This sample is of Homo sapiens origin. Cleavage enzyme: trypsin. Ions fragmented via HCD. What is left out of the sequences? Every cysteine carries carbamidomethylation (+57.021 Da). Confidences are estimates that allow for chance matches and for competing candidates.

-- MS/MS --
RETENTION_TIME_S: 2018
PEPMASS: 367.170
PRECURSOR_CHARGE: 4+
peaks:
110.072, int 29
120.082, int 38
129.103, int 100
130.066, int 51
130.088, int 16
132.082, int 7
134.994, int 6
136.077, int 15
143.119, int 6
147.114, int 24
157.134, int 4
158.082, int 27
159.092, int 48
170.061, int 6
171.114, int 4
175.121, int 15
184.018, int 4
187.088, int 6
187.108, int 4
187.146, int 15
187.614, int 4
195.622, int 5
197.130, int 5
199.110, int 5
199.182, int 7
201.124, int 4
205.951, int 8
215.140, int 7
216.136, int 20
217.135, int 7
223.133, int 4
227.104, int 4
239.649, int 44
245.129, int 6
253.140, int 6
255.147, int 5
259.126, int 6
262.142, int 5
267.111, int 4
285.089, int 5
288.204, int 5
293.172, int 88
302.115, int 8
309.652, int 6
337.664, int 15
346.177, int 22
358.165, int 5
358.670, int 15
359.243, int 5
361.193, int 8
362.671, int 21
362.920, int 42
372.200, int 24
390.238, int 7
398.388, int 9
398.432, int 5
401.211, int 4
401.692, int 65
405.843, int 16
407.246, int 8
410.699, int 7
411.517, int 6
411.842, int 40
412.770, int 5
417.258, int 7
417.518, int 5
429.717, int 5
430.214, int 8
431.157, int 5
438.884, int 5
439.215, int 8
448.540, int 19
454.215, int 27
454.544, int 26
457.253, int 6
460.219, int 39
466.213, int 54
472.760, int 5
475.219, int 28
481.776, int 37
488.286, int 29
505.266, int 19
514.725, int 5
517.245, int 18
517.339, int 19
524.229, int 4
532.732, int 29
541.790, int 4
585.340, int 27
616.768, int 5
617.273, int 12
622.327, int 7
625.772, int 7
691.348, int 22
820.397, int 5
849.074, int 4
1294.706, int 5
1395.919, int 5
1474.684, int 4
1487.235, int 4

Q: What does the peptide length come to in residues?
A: 11 amino acid residues.

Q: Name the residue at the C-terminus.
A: Lysine (K)

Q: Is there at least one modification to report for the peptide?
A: Yes. What should be reported: deamidation on N10.

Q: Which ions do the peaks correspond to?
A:
y1 147.11
y2 262.14
y3 390.24
y3^2 195.62
y4 505.27
y4^2 253.14
y5 691.35
y5^2 346.18
y6 820.40
y6^2 410.70
y7^2 475.22
y8^2 532.73
y9^2 625.77
y9^3 417.52
y10^3 460.22
b2 216.14
b4 517.25
b4^2 259.13
y1-H2O 129.10
y1-NH3 130.09
y3-NH3^2 187.11
y5-NH3^2 337.66
y6-H2O^2 401.69
y7-H2O^2 466.21
y8-NH3^2 524.23
y9-H2O^2 616.77
b2-NH3 199.11
p-H2O^4 362.67
p-NH3^4 362.92
internal KWD 430.21
internal WDE 431.16
imm(W) 159.09

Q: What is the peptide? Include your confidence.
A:
1. SKWDEEWDKN[+0.9840]K 90%